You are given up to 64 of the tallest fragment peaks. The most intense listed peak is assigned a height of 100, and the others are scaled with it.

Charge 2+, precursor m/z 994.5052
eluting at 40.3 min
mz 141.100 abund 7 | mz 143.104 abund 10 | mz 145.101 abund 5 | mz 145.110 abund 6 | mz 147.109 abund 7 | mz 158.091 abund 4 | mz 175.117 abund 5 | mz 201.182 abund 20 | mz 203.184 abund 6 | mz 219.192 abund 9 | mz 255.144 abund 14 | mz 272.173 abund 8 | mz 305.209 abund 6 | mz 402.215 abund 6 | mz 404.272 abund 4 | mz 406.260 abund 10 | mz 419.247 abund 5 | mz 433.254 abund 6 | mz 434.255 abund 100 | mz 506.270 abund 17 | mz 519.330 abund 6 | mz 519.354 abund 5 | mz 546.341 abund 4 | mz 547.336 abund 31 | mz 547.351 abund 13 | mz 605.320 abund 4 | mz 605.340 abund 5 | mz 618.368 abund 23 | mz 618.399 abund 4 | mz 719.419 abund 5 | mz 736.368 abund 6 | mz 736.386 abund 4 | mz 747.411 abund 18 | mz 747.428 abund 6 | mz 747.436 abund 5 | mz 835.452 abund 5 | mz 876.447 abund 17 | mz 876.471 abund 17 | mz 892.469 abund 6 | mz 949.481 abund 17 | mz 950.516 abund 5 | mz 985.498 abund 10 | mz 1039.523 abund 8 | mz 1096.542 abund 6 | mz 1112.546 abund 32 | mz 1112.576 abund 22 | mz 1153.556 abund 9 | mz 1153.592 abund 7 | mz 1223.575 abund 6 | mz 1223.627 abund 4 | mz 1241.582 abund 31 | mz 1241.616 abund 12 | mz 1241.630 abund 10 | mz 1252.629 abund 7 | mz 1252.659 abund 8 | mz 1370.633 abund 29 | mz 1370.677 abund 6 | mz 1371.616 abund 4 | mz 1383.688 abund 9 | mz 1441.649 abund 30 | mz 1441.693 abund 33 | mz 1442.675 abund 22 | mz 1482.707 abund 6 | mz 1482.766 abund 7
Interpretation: (itraq8)-EIAEEYGGVMVSFPR
Confidence in the match: very high, 99%
Monoisotopic mass: 1987.0028 Da; Explained intensity: 64%; Source protein: Vigilin (Hdlbp, Q8VDJ3); Residues: 825-839; Organism: Mus musculus; Neutral mass: 1986.996 Da
Peak annotations: [(158.091, "y1-NH3"), (175.117, "y1"), (255.144, "y2-NH3"), (272.173, "y2"), (305.209, "tag ion"), (402.215, "y3-NH3"), (406.260, "a1"), (419.247, "y3"), (434.255, "b1"), (506.270, "y4"), (519.354, "a2"), (547.336, "b2"), (605.340, "y5"), (618.368, "b3"), (719.419, "a4"), (736.386, "y6"), (747.411, "b4"), (835.452, "y7"), (876.471, "b5"), (892.469, "y8"), (949.481, "y9"), (985.498, "p-H2O²⁺"), (1039.523, "b6"), (1096.542, "b7"), (1112.546, "y10"), (1153.556, "b8"), (1223.575, "y11-H2O"), (1241.582, "y11"), (1252.629, "b9"), (1370.633, "y12"), (1383.688, "b10"), (1441.693, "y13"), (1482.766, "b11")]

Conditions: This sample is of Mus musculus origin. Recorded for this sample: material: cultured fibroblast cells; time: 24 h treatment; medium: DMEM with 10% fetal bovine serum; mixed in run: normal NIH-3T3 and Ras-transformed NIH-3T3 cells treated with vehicle (DMSO), geldanamycin, PU-H71 or pochoxime A. Protease for the digest: trypsin. The instrument used was TripleTOF 5600.